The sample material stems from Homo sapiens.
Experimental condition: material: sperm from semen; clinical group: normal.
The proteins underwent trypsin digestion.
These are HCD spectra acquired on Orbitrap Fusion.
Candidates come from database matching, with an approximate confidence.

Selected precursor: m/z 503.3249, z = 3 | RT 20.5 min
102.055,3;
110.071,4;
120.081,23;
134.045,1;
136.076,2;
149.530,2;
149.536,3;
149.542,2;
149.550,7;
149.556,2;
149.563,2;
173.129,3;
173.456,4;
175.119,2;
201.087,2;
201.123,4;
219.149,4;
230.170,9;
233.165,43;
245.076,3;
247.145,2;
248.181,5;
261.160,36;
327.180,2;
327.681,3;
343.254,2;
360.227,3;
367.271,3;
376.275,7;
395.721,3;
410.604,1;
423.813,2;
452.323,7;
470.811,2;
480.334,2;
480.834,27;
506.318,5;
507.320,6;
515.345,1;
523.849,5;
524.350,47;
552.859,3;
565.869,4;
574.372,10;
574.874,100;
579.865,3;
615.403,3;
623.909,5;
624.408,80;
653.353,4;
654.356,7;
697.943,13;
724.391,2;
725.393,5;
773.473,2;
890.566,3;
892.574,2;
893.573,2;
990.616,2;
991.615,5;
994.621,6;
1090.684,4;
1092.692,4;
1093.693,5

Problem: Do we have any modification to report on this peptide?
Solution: Yes, it has a TMT 6/10/11-plex tag on K9 and a TMT 6/10/11-plex tag on K10.

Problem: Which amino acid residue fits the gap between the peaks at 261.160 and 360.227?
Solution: A residue mass of 99.068, that of valine (V), matches the observed gap of 99.067.

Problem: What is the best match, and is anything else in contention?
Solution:
1. LFVTSGGLK(tmt)K(tmt) (confident)

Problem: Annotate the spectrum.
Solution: 376.28 -> y1, 367.27 -> y2^2, 423.81 -> y3^2, 452.32 -> y4^2, 480.83 -> y5^2, 524.35 -> y6^2, 574.87 -> y7^2, 624.41 -> y8^2, 697.94 -> y9^2, 261.16 -> b2, 360.23 -> b3, 515.35 -> y6-18^2, 565.87 -> y7-18^2, 615.40 -> y8-18^2, 233.17 -> a2, 173.13 -> int VT-28, 201.12 -> int VT, 219.15 -> int FV-28, 247.15 -> int FV, 120.08 -> imm. F, 230.17 -> intact tag

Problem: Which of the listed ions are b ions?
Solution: b2 and b3.

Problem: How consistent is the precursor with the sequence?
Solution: Theory gives m/z 503.3253; the error is then -0.7 ppm.

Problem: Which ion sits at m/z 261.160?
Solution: What appears at m/z 261.160 is b2, namely the first 2 residues (LF), charge 1+.

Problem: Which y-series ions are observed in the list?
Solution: y1, y2, y3, y4, y5, y6, y7, y8 and y9.